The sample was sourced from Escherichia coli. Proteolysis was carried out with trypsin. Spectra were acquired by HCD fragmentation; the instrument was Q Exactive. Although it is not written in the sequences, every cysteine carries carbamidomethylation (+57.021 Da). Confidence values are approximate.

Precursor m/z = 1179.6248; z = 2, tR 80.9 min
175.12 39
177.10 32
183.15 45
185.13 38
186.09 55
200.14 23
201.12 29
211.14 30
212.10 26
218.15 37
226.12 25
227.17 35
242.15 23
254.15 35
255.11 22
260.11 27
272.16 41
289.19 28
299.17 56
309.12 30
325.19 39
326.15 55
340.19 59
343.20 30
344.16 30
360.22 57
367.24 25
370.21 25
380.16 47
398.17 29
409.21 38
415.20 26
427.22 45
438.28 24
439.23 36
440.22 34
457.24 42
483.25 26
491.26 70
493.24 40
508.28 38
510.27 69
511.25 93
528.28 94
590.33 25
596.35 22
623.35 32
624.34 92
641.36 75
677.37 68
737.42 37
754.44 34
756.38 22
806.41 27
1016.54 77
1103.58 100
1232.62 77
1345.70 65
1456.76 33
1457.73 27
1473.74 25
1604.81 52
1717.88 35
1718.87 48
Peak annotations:
mz,ion
218.15,y2
289.19,y3
360.22,y4
491.26,y5
590.33,y6
677.37,y7
806.41,y8
1016.54,y10
1103.58,y11
1232.62,y12
1345.70,y13
1604.81,y15
1717.88,y16
185.13,b2
299.17,b3
370.21,b4
457.24,b5
528.28,b6
641.36,b7
754.44,b8
200.14,y2-H2O
201.12,y2-NH3
272.16,y3-NH3
343.20,y4-NH3
439.23,b5-H2O
440.22,b5-NH3
510.27,b6-H2O
511.25,b6-NH3
623.35,b7-H2O
624.34,b7-NH3
737.42,b8-NH3
183.15,internal PL-CO
186.09,internal AN
211.14,internal PL
227.17,internal LL
242.15,internal QL
260.11,internal MQ
340.19,internal PLE
344.16,internal ANAS
427.22,internal LESP
1718.87,y16 isotope
Interpretation: IANASALLMQLESPLESVMAAAK
Match probability: 0.99
Mods: none
Theoretical neutral mass: 2357.2335 Da
Precursor error: +0.7 ppm
From protein: Ribokinase (rbsK, P0A9J7)
Protein's organism: Escherichia coli
Stretches of unproven order: I1-A2, M9-Q10, P14-L15, A22-K23